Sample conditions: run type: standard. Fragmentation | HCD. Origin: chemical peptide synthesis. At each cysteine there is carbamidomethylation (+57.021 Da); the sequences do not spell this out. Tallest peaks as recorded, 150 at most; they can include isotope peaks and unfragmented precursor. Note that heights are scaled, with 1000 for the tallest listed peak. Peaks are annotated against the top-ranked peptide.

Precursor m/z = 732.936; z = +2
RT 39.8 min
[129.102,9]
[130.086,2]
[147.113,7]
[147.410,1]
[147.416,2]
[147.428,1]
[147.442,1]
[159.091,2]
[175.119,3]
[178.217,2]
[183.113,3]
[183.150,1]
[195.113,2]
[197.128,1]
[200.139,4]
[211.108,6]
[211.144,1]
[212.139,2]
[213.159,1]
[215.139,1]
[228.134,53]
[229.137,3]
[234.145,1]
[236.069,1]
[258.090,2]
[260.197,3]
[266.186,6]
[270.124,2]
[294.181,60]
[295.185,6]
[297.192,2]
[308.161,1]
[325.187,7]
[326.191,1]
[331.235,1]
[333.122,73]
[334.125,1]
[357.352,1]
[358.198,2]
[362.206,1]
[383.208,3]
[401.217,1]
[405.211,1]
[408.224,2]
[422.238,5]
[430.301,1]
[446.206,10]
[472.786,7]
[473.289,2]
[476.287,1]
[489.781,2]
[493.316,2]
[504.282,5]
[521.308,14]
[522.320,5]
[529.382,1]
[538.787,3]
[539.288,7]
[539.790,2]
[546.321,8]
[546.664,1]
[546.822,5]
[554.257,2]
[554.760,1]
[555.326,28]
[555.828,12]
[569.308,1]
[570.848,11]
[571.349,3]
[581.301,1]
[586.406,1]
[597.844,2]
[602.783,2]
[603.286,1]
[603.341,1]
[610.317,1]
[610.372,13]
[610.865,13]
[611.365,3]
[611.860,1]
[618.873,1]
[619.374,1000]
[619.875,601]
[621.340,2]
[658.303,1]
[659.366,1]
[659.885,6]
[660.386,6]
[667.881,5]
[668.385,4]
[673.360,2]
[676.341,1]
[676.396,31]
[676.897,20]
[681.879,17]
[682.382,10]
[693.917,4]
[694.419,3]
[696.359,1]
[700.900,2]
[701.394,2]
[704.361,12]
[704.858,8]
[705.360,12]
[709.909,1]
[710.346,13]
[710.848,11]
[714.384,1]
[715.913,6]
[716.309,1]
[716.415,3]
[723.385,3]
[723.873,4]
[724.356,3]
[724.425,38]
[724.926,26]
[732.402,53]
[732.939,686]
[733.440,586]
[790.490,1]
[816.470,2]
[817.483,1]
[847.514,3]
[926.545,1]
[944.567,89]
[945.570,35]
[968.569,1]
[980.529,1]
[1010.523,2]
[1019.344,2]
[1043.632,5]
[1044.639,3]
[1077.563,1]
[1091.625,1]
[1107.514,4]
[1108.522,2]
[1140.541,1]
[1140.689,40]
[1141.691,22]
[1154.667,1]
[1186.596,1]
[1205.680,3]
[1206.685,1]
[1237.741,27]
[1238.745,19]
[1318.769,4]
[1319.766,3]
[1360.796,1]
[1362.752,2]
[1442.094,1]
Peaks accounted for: y12(2+) at 619.374; precursor(2+) at 732.939; y12(2+) isotope at 619.875; precursor(2+) isotope at 733.440; y9 at 944.567; int. PPV at 294.181; b2 at 228.134; y11 at 1140.689; precursor-17(2+) at 724.425; y9 isotope at 945.570; y13(2+) at 676.396; y12 at 1237.741; precursor-17(2+) isotope at 724.926; y11 isotope at 1141.691; y13(2+) isotope at 676.897; y12 isotope at 1238.745; b5 at 521.308; y12-17(2+) at 610.865; y11(2+) at 570.848; y1-18 at 129.102; y1 at 147.113; b3 at 325.187; y9(2+) at 472.786; int. PPV isotope at 295.185; b2-17 at 211.108; b13(2+) at 659.885; b13(2+) isotope at 660.386; y13-17(2+) at 667.881; y10 at 1043.632; b5-17 at 504.282; b4 at 422.238; y10(2+) at 522.320; a2 at 200.139; b13 at 1318.769; y13-17(2+) isotope at 668.385; b2 isotope at 229.137; y11(2+) isotope at 571.349; y2 at 260.197; b12 at 1205.680; y8 at 847.514; b13 isotope at 1319.766; y12-17(2+) isotope at 611.365; y10 isotope at 1044.639; a3 at 297.192; y9(2+) isotope at 473.289; y1-17 at 130.086; int. NPPV at 408.224; int. PP at 195.113; a5 at 493.316; b12 isotope at 1206.685; int. PV at 197.128; b3 isotope at 326.191; b12(2+) at 603.341; y3 at 331.235; y4 at 430.301; b3-17 at 308.161; y5 at 586.406; b4-17 at 405.211; y7 at 790.490
Best match: LNPPVPGGFRVALK (fairly confident, 90%)
Formula: C69H113N19O16
Theoretical neutral mass: 1463.8613 Da
Intensity explained: 89%
Bond coverage: 12 of 13
Residues whose order the peaks leave open: G8-F9